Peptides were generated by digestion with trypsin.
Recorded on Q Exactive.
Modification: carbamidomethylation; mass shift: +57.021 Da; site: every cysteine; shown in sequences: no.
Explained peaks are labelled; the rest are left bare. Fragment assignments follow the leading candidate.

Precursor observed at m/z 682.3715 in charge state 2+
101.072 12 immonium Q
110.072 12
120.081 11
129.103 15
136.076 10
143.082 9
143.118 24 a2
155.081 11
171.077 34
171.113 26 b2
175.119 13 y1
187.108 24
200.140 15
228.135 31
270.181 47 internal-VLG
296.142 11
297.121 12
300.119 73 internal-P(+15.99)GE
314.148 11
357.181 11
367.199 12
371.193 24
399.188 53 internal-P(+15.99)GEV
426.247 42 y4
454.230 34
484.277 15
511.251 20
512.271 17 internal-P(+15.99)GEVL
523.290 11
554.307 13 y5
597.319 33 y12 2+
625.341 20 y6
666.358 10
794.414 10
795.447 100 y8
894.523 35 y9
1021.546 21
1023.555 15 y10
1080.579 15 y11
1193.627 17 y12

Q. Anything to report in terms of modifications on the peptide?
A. Yes, list oxidation on P3.

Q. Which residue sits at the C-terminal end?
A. Arginine (R)

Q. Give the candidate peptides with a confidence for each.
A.
1. GLP(+15.99)GEVLGAQPGPR (prob. 90%)